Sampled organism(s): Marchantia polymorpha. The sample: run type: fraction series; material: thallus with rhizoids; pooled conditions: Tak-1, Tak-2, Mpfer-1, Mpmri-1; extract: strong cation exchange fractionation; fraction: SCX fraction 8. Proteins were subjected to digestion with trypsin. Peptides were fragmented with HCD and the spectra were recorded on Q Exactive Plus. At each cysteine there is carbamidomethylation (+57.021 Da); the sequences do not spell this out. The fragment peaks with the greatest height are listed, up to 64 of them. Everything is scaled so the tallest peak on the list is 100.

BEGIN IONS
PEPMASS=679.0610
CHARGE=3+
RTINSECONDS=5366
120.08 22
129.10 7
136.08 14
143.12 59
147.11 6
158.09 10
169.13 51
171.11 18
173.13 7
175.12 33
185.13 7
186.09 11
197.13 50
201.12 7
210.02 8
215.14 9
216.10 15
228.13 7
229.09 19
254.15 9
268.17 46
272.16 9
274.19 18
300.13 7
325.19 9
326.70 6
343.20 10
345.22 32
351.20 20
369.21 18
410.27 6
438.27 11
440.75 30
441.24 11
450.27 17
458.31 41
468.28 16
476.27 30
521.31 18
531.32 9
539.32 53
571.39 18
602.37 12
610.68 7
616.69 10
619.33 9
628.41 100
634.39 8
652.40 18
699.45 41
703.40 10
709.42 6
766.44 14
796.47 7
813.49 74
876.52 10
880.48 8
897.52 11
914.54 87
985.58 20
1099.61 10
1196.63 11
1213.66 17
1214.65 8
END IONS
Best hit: GIPVATVAINNATNAGLLAVR
Confidence: almost certain
Close rivals: nothing close
Modified residues: none | Chemical formula: C89H155N27O27 | Precursor mass error: +1.3 ppm | Matched intensity: 76% | Cleavages seen: 17 of 20 | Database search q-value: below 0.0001 | Protein match: phosphoribosylaminoimidazole carboxylase (AXG93_2062s1180, A0A176VEU2) | Location: 618-638 | Protein's organism: Marchantia polymorpha | Order not shown by the fragments: G1-I2, V4-A5, V7-A8
Interpreted peaks:
  628.41 y6
  914.54 y9
  813.49 y8
  143.12 a2
  539.32 b6
  169.13 int(PV-CO)
  197.13 int(PV)
  268.17 b3
  699.45 y7
  458.31 y4
  175.12 y1
  345.22 y3
  985.58 y10
  229.09 int(NN)
  571.39 y5
  521.31 b6-H2O
  171.11 b2
  369.21 int(PVAT)
  274.19 y2
  1213.66 y12
  468.28 int(PVATV)
  216.10 int(TN)
  1196.63 y12-NH3
  897.52 y9-NH3
  438.27 b5
  186.09 int(NA)
  1099.61 y11
  158.09 y1-NH3
  343.20 int(ATVA)
  254.15 int(VAT-H2O)
  272.16 int(VAT)
  173.13 int(TV-CO)
  796.47 y8-NH3
  201.12 int(TV)
  185.13 int(AI)
  228.13 int(IN)
  300.13 int(NNA)
  709.42 b8
  410.27 a5